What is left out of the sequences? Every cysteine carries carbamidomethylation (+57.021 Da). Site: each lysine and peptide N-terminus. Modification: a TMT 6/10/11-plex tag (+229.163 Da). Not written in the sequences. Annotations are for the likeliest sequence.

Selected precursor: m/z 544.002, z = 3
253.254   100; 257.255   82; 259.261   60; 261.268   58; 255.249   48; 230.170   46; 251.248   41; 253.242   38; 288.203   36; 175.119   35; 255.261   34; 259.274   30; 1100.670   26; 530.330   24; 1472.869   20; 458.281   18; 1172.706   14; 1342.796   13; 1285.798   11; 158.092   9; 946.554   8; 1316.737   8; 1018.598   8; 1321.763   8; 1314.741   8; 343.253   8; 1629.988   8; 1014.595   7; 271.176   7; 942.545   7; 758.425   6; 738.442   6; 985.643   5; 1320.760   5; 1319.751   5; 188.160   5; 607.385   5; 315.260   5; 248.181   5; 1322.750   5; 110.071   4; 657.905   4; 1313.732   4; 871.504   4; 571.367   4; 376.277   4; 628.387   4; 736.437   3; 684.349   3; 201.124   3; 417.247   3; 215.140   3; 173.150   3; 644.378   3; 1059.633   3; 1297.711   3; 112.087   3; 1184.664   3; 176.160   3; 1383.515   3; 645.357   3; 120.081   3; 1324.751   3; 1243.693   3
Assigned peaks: 175.119 [y1 +R]; 288.203 [y2 +I]; 417.247 [y3 +E]; 530.330 [y4 +L]; 645.357 [y5 +D]; 1059.633 [y7 +GK]; 644.378 [y9²⁺ +DL]; 343.253 [b1 +L]; 458.281 [b2 +D]; 571.367 [b3 +L]; 628.387 [b4 +G]; 985.643 [b5 +K]; 1100.670 [b6 +D]; 607.385 [b7²⁺ +L]; 1342.796 [b8 +E]; 158.092 [y1-NH3]; 271.176 [y2-NH3]; 315.260 [a1]; 1629.988 [parent]; 112.087 [Imm-R-NH3]; 230.170 [intact tag]
Possible peptides: {"LDLGKDLEIR": 0.99}
Formula: C67[13C]8H130N16[15N]2O21
Calculated monoisotopic mass: 1628.9867 Da
Share of listed intensity explained: 28%
Backbone bonds with an ion: 9 of 9
Observed mass: 1628.984 Da

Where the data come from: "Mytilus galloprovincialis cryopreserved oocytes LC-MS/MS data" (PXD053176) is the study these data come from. The sample originates from Mytilus galloprovincialis. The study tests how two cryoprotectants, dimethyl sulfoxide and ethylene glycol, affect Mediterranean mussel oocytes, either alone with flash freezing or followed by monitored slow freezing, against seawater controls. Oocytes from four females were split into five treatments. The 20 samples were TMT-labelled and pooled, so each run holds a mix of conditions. Conditions of this sample: material: oocytes; multiplexed conditions: seawater control, DMSO 1.5 M, ethylene glycol 1.5 M, each cryoprotectant with flash freezing or monitored slow freezing; fraction: 5. Digested with trypsin. Spectrometer: LTQ Orbitrap Elite.